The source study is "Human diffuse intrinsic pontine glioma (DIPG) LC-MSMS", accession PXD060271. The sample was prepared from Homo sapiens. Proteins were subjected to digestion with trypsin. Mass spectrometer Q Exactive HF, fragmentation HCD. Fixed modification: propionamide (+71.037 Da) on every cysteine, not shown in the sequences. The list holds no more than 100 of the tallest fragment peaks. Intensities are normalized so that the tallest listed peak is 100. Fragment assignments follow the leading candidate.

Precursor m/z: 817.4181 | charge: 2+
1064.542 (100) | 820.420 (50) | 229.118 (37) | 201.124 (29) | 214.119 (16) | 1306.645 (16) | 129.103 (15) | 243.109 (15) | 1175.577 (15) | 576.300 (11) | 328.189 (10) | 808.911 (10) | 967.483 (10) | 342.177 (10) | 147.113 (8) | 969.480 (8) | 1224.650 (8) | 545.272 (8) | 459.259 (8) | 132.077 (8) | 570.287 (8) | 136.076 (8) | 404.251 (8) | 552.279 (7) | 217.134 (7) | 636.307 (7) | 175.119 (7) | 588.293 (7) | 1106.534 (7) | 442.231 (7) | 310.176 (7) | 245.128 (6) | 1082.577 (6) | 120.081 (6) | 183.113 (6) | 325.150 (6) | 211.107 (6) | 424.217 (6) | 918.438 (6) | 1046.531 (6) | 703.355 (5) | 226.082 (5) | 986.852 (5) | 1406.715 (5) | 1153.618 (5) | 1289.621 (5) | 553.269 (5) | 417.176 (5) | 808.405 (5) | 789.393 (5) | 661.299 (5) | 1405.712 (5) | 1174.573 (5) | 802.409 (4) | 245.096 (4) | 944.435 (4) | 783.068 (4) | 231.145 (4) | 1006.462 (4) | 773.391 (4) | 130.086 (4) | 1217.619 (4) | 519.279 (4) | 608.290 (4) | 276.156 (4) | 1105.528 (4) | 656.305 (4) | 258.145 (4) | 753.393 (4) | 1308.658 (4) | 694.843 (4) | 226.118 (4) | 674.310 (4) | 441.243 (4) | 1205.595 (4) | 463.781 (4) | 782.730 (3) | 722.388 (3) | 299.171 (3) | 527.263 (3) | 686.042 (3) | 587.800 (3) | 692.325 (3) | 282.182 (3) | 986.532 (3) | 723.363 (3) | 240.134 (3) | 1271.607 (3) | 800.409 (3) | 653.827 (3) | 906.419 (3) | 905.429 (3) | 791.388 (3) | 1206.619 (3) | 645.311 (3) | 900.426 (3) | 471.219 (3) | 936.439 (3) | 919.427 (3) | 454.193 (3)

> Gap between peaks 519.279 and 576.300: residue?
The peaks are 57.021 apart, matching glycine (G) with residue mass 57.021.

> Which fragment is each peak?
mz,ion
147.113,y_1 +K
276.156,y_2 +E
404.251,y_3 +K
519.279,y_4 +D
576.300,y_5 +G
723.363,y_6 +F
820.420,y_7 +P
967.483,y_8 +F
1064.542,y_9 +P
1306.645,y_11 +NQ
653.827,y_11(2+)
1405.712,y_12 +V
703.355,y_12(2+)
229.118,b_2 +EV
328.189,b_3 +V
442.231,b_4 +N
570.287,b_5 +Q
129.103,y_1-H2O
130.086,y_1-NH3
258.145,y_2-H2O
802.409,y_7-H2O
1046.531,y_9-H2O
1175.577,y_10-NH3
587.800,y_10-H2O(2+)
588.293,y_10-NH3(2+)
1289.621,y_11-NH3
645.311,y_11-NH3(2+)
694.843,y_12-NH3(2+)
211.107,b_2-H2O
310.176,b_3-H2O
424.217,b_4-H2O
552.279,b_5-H2O
553.269,b_5-NH3
201.124,a_2
808.405,p-H2O(2+)
808.911,p-NH3(2+)
214.119,int VN
217.134,int PF-CO
226.118,int QP
243.109,int NQ
245.128,int PF
342.177,int VNQ
417.176,int PFGD
441.243,int VVNQ
545.272,int PFGDK
661.299,int PFPFGD
674.310,int PFGDKE
120.081,immonium F
1406.715,y_12 iso1

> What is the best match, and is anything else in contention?
* EVVNQPFPFGDKEK [99%]

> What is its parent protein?
Inositol 1,4,5-trisphosphate-gated calcium channel ITPR2 (ITPR2, Q14571), residues 844 to 857.